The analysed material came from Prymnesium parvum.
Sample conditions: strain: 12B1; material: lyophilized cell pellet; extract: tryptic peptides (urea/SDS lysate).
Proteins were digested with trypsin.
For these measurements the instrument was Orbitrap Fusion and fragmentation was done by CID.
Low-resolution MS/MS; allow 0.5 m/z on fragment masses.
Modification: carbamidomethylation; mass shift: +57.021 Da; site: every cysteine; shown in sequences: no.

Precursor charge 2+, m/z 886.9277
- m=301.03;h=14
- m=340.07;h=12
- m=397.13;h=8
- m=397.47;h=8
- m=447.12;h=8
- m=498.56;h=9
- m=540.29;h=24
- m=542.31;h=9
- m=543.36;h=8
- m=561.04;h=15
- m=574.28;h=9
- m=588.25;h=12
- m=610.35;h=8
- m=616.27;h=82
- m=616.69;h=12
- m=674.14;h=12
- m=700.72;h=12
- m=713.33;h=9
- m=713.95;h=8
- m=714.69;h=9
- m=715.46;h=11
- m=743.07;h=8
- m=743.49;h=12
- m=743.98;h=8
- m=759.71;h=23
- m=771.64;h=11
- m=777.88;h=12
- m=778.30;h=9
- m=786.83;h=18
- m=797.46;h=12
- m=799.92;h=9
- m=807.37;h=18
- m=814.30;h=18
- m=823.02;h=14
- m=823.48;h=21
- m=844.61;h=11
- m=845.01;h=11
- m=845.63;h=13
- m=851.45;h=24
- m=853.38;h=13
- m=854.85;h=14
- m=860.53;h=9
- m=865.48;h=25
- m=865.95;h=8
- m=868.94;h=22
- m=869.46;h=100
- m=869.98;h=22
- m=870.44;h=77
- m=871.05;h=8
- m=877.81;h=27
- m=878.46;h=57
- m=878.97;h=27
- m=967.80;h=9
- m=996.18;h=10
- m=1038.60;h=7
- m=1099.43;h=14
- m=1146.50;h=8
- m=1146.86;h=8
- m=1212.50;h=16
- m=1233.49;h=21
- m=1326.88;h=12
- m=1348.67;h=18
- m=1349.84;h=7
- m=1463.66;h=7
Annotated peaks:
ion	m/z
y3 +HYK	447.12
y4 +N	561.04
y5 +I	674.14
y7 +GL	844.61
y10 +STN	1146.50
y11 +S	1233.49
y12 +D	1348.67
y13 2+ +H	743.49
y14 2+ +S	786.83
b5	540.29
b11	1099.43
b12 +I	1212.50
b14 +NH	1463.66
a4	397.13
precursor-H2O 2+	877.81
y12 13C	1349.84
Likeliest peptide: VTSHDSSTNGLINHYK
Estimated probability: 0.99
Not ruled out: -
Theoretical neutral mass: 1771.8489 Da
Share of listed intensity explained: 21%
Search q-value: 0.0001
Source protein: Glucose-6-phosphate isomerase (AB1Y20_002933, A0AB34JAH5)
Protein's organism: Prymnesium parvum
Precursor neutral mass: 1771.841 Da